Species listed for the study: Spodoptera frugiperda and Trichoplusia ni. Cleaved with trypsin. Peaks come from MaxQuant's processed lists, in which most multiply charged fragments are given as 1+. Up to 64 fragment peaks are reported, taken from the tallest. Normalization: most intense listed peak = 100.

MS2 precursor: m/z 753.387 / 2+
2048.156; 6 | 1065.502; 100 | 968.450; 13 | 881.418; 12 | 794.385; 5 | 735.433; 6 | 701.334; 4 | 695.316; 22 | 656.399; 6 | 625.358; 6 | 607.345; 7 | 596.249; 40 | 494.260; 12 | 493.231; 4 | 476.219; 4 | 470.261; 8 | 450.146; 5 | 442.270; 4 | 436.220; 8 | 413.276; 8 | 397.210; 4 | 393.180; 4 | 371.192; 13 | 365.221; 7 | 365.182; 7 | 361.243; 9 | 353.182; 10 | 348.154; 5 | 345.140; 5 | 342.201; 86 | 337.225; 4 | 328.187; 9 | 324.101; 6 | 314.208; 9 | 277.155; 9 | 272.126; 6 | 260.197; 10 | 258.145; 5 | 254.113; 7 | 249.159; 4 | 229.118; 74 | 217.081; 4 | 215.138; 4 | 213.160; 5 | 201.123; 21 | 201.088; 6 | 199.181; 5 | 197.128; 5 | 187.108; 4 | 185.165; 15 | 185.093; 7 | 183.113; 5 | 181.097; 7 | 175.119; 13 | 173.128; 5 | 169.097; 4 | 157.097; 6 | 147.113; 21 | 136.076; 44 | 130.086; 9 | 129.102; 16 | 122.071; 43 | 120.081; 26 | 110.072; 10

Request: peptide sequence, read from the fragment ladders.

Given a precursor m/z of 753.387 and a charge of 2+, the neutral mass equals 1504.759 Da.

In the y series, reading runs from the C-terminus and begins at water plus a proton (19.018):
y1 147.113: +128.095 = K
y? 365.182: +218.069 = maybe A + M(+15.99), or M + S; order not shown
y? 436.220: +71.038 = A
y? 596.249: +160.029 = C(+57.02)
y? 695.316: +99.067 = V
y? 794.385: +99.069 = V
y? 881.418: +87.033 = S
y? 968.450: +87.032 = S
y? 1065.502: +97.052 = P
Step from the last y ion to MH+: 440.26 = a gap that this step does not resolve

In the b series, reading runs from the N-terminus and begins at a proton (1.007):
b2 229.118: +228.111 = maybe D + L/I, or E + V, or M + P; order not shown
b3 342.201: +113.083 = L/I
b? 625.358: +283.157 = a gap that this step does not resolve

Between the cleavages of b 342.201 and y 1065.502, by the precursor mass: 99.07 = V

These singly charged ions give only part of the sequence: <228.111>LVPSSVVC[Carbamidomethyl]A<218.069>K. L is written for L/I.

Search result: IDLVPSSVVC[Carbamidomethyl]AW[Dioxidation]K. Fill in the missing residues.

228.111 = ID (calculated 228.111)
218.069 = W[Dioxidation] (calculated 218.069)
Peptide mass: 1504.760 Da (calculated).

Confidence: very likely, 90%
Peak annotations: y1-H2O at 129.102, y1-NH3 at 130.086, y1 at 147.113, int PS-CO at 157.097, int SV-H2O at 169.097, int PS at 185.093, int LV-CO at 185.165, int SV at 187.108, int VP at 197.128, a2 at 201.123, int LV at 213.160, b2 at 229.118, int PSS-H2O at 254.113, int PSS at 272.126, a3 at 314.208, int DLV at 328.187, b3 at 342.201, y2-NH3 at 348.154, y2 at 365.182, int VPSS at 371.192, y3 at 436.220, int C[Carbamidomethyl]AW[Dioxidation] at 450.146, int PSSVV at 470.261, y8-NH3(2+) at 476.219, y4 at 596.249, b6-H2O at 607.345, b6 at 625.358, y5 at 695.316, y6 at 794.385, y7 at 881.418, y8 at 968.450, y9 at 1065.502